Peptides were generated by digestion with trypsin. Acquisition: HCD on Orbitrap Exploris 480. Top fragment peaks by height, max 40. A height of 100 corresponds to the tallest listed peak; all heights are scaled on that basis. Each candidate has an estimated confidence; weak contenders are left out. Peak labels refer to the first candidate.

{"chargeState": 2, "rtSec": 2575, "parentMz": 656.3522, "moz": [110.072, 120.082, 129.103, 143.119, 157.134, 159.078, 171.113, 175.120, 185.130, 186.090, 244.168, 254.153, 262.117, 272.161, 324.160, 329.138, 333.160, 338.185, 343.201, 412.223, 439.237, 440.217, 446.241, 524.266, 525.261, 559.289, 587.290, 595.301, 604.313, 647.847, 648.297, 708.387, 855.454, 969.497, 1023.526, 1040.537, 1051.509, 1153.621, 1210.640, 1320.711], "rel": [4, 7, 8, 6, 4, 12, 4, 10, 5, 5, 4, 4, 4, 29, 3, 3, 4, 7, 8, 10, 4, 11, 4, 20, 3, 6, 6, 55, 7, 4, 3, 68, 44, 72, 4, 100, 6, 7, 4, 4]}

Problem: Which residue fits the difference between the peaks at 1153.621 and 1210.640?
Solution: The residue matching the gap of 57.019 is glycine (G), residue mass 57.021.

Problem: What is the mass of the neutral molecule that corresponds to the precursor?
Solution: It comes to 1310.690 Da, via (m/z − 1.00728) × 2.

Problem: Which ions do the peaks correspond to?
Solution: 175.120 [y1 +R]; 338.185 [y2 +Y]; 524.266 [y3 +W]; 595.301 [y4 +A]; 708.387 [y5 +I]; 855.454 [y6 +F]; 969.497 [y7 +N]; 1040.537 [y8 +A]; 1153.621 [y9 +I]; 1210.640 [y10 +G]; 159.078 [b2 +TG]; 272.161 [b3 +I]; 343.201 [b4 +A]; 604.313 [b6 +NF]; 1023.526 [y8-17]; 254.153 [b3-18]; 439.237 [b5-18]; 440.217 [b5-17]; 587.290 [b6-17]; 244.168 [a3]; 647.847 [precursor-17^2+]; 143.119 [internal-GI-28]; 157.134 [internal-IA-28]; 171.113 [internal-GI]; 185.130 [internal-IA]; 186.090 [internal-AN]; 333.160 [internal-ANF]; 446.241 [internal-IANF]; 120.082 [F immonium]

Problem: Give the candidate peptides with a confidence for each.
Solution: TGIANFIAWYR
Conf.: 0.99